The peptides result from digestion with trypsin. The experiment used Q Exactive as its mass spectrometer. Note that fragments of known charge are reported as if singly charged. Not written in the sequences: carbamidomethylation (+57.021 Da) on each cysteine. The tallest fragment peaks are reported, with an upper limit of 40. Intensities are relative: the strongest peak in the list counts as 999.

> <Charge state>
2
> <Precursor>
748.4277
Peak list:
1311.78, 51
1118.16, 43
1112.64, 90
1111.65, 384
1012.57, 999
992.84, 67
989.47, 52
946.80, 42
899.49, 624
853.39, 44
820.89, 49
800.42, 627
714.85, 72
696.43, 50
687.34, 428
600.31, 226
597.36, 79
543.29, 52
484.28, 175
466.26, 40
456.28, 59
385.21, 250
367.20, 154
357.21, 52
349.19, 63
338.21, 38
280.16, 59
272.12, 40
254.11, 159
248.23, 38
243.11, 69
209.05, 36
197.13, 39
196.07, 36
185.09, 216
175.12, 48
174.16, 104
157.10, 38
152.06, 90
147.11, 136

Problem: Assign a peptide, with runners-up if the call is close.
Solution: SPSLVLVISGSPSPR, 0.99

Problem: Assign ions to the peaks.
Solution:
m/z 157.10: a2
m/z 175.12: y1
m/z 185.09: b2
m/z 254.11: b3-H2O
m/z 272.12: b3
m/z 357.21: a4
m/z 367.20: b4-H2O
m/z 385.21: b4
m/z 466.26: b5-H2O
m/z 484.28: b5
m/z 543.29: y5
m/z 597.36: b6
m/z 600.31: y6
m/z 687.34: y7
m/z 696.43: b7
m/z 800.42: y8
m/z 899.49: y9
m/z 1012.57: y10
m/z 1111.65: y11
m/z 1311.78: y13

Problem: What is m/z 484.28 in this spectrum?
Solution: The peak at m/z 484.28 belongs to b5, i.e. the first 5 residues (SPSLV), charge 1+.

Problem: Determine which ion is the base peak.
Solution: Assignment for m/z 1012.57: y10, i.e. the last 10 residues (LVISGSPSPR), charge 1+.

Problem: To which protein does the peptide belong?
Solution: SPerm CHromatin enriched (spch-3, P91497), residues 71 to 85; number of other genes with the same peptide: 1.

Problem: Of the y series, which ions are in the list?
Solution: y1, y5, y6, y7, y8, y9, y10, y11 and y13.